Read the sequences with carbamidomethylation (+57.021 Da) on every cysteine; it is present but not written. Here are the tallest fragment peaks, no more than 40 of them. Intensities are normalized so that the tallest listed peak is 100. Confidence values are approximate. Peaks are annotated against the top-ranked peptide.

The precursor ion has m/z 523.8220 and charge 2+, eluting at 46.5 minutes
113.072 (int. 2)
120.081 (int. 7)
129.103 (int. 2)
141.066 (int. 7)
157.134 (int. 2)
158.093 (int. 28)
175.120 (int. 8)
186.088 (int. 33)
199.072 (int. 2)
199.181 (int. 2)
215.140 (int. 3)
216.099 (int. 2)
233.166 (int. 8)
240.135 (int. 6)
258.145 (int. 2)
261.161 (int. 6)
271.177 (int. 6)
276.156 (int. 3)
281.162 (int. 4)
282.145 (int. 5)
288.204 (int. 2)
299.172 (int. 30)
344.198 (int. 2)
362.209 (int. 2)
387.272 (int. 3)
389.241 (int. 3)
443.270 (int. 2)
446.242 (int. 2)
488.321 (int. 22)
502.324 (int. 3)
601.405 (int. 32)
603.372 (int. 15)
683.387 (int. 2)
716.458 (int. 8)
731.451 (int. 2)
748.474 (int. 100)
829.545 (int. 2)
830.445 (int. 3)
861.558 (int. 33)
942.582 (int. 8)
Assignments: 175.120 y1; 288.204 y2; 387.272 y3; 488.321 y4; 601.405 y5; 748.474 y6; 861.558 y7; 186.088 b2; 299.172 b3; 446.242 b4; 731.451 y6-NH3; 281.162 b3-H2O; 282.145 b3-NH3; 158.093 a2; 271.177 a3; 215.140 int(IT); 233.166 int(IF-CO); 261.161 int(IF); 344.198 int(FIT-H2O); 362.209 int(FIT); 120.081 immonium F
Top candidate: NAIFITVLR
Probability: 99%
Other possibilities: none found
Modified residues: none
Chemical formula: C49H83N13O12
Theoretical neutral mass: 1045.6284 Da
Precursor mass error: +1.0 ppm
From protein: Galactosylceramide sulfotransferase (GAL3ST1, Q99999)
Residues: 156-164
Precursor neutral mass: 1045.629 Da

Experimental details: Source species: Homo sapiens. The peptide ions were fragmented by HCD.